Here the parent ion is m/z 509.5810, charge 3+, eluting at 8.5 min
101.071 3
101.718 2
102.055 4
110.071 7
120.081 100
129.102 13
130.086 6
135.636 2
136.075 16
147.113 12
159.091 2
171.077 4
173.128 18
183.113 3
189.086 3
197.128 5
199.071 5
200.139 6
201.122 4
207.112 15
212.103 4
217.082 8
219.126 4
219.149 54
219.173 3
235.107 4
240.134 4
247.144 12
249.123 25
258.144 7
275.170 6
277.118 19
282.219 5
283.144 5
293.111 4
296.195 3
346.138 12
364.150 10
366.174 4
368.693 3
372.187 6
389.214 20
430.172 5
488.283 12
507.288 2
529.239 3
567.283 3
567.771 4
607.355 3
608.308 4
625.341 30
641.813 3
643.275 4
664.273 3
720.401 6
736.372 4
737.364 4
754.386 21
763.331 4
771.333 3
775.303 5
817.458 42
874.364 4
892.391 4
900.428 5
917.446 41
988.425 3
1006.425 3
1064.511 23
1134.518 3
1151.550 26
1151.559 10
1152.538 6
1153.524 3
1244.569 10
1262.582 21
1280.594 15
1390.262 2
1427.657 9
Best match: VFESFYEHVNQK, probability 99%
PTMs: none
Mass error: +0.7 ppm
Bonds covered: 11 of 11
Explained peaks: 120.081 (imm F) | 219.149 (a(2)) | 917.446 (y(7)) | 625.341 (y(5)) | 1151.550 (y(9)) | 249.123 (internal FE-CO) | 1064.511 (y(8)) | 1262.582 (y(10)-H2O) | 754.386 (y(6)) | 389.214 (y(3)) | 277.118 (internal FE) | 136.075 (imm Y) | 207.112 (internal SF-CO) | 1280.594 (y(10)) | 129.102 (y(1)-H2O) | 488.283 (y(4)) | 346.138 (internal FES-H2O) | 247.144 (b(2)) | 147.113 (y(1)) | 364.150 (internal FES) | 1427.657 (y(11)) | 217.082 (internal ES) | 258.144 (y(2)-NH3) | 110.071 (imm H) | 130.086 (y(1)-NH3) | 372.187 (y(3)-NH3) | 275.170 (y(2)) | 430.172 (internal YEH) | 900.428 (y(7)-NH3) | 199.071 (internal ES-H2O) | 608.308 (y(5)-NH3) | 567.771 (y(9)-NH3 2+) | 737.364 (y(6)-NH3) | 366.174 (internal EHV) | 235.107 (internal SF) | 102.055 (imm E) | 293.111 (internal YE) | 736.372 (y(6)-H2O) | 1134.518 (y(9)-NH3) | 189.086 (internal ES-CO) | 529.239 (internal YEHV) | 368.693 (y(6)-H2O 2+) | 101.071 (imm Q)

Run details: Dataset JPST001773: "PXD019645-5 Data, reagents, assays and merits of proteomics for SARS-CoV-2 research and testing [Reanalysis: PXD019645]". Digested with trypsin. The instrument in this experiment was Orbitrap Fusion Lumos.